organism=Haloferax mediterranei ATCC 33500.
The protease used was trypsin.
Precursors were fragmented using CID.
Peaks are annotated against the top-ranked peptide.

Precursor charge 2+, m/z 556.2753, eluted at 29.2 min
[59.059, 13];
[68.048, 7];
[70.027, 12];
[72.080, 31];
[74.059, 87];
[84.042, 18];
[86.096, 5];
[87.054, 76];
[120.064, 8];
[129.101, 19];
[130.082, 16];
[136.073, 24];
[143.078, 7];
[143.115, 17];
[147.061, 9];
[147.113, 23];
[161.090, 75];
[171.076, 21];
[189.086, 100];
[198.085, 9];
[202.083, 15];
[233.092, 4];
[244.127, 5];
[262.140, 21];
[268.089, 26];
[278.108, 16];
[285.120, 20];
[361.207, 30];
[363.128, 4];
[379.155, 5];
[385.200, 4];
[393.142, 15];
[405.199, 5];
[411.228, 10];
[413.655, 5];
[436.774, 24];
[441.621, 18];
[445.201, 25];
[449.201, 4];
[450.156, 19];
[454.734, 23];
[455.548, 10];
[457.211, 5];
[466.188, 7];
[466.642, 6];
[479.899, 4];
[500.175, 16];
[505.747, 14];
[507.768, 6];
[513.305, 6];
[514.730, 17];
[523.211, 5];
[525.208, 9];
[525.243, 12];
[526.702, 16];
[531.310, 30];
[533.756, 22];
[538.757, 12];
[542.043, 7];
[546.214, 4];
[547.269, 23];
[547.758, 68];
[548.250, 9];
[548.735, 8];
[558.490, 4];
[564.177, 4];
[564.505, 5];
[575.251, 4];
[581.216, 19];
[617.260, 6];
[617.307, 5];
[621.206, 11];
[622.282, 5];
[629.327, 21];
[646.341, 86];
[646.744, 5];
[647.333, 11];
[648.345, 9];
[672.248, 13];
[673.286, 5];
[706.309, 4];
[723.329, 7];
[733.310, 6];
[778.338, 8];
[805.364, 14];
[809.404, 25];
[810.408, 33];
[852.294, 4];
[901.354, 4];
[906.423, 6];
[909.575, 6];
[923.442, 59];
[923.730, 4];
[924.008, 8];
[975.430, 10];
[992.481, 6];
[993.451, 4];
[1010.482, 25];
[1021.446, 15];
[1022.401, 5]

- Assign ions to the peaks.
  y1+ +K 147.113; y2+ +D 262.140; y3+ +V 361.207; y5+ +GI 531.310; y6+ +D 646.341; y7+ +Y 809.404; y7++ 405.199; y8+ +N 923.442; y9+ +S 1010.482; y9++ 505.747; b2+ +TS 189.086; b4+ +NY 466.188; b5+ +D 581.216; y1-H2O+ 129.101; y2-H2O+ 244.127; y5-H2O+ 513.305; y8-NH3+ 906.423; y9-H2O+ 992.481; y9-NH3+ 993.451; b2-H2O+ 171.076; b3-H2O+ 285.120; b6-NH3+ 621.206; b7-H2O+ 733.310; a1+ 74.059; a2+ 161.090; parent-H2O++ 547.269; parent-NH3++ 547.758; SN internal 202.083; NYD internal 393.142; YDGI internal 449.201; immonium V 72.080; immonium L/I 86.096; immonium N 87.054; immonium Y 136.073

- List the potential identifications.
  TSNYDGIVDK
Est. probability: 90%

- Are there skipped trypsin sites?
  No, none.

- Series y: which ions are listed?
  y1, y2, y3, y5, y6, y7, y8 and y9.

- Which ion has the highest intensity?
  Ion: b2+. m/z: 189.086. Corresponds to the first 2 residues (TS), charge 1+.